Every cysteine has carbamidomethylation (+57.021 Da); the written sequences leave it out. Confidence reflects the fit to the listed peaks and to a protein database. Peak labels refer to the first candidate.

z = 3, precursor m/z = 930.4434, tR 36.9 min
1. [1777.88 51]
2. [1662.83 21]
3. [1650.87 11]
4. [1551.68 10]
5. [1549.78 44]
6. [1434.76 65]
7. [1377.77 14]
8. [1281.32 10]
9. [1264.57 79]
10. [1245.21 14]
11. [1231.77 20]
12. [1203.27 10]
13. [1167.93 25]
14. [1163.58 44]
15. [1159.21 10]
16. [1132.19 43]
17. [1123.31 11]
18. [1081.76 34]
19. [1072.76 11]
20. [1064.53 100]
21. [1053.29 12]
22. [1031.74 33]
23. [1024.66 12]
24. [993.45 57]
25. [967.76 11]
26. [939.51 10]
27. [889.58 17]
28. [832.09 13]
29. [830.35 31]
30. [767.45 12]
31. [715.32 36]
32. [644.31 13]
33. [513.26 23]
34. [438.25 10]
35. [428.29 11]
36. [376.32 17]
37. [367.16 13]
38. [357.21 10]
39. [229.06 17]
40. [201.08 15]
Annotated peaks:
* 376.32 = y4
* 513.26 = y5
* 644.31 = y6
* 715.32 = y7
* 830.35 = y8
* 993.45 = y9
* 1064.53 = y10
* 1163.58 = y11
* 1264.57 = y12
* 1377.77 = y13
* 1434.76 = y14
* 1549.78 = y15
* 1662.83 = y16
* 832.09 = y16(2+)
* 1777.88 = y17
* 889.58 = y17(2+)
* 967.76 = y19(2+)
* 1024.66 = y20(2+)
* 1053.29 = y21(2+)
* 1081.76 = y22(2+)
* 1132.19 = y23(2+)
* 1167.93 = y24(2+)
* 1203.27 = y25(2+)
* 1231.77 = y26(2+)
* 1281.32 = y27(2+)
* 1072.76 = y22-H2O(2+)
* 1123.31 = y23-H2O(2+)
* 367.16 = b4-H2O
* 438.25 = b5-H2O
* 201.08 = a2
* 357.21 = a4
* 428.29 = a5
Best match: EVVGAATGGNGVDLDGLTVAYDAMHGSGR (99%)
PTMs: none; Error: -0.1 ppm; Intensity explained: 88%; Neutral mass: 2788.308 Da; Stretches of unproven order: E1-V2, G11-V12, G26-R29

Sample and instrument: Digestion protease: trypsin. Run on Orbitrap Fusion Lumos. The fragment scans are low resolution (about ±0.5 m/z).